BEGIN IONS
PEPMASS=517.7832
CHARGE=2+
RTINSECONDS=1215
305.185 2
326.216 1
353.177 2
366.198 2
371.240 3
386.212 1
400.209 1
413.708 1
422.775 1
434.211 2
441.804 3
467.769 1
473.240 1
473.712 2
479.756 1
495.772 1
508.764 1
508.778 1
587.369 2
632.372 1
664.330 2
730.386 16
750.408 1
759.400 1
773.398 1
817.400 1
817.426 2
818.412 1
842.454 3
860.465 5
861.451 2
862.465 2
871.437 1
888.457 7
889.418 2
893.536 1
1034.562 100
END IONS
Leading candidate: TRLPFDSAK
Match confidence: near certain, 98%
Bond coverage: 4 of 8
Source protein: TonB-dependent receptor (CCNA_00827, A0A0H3C7W6)
Residues: 176-184
Observed mass: 1033.552 Da
Order taken from the database: T1-L3, P4-D6
Peak assignments: 305.185 is y3 | 371.240 is b3 | 400.209 is b7-H2O 2+ | 473.240 is int. LPFD | 508.778 is p-H2O 2+ | 664.330 is y6 | 730.386 is b6 | 759.400 is y7-H2O | 817.426 is b7 | 860.465 is a8 | 871.437 is b8-NH3 | 888.457 is b8 | 1034.562 is p

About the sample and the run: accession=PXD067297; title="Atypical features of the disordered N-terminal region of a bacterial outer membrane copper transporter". Sample source (organism): Caulobacter vibrioides NA1000. Experimental condition: strain: NA1000; medium: PYE. Digestion was done with trypsin. MS/MS acquired on timsTOF Pro.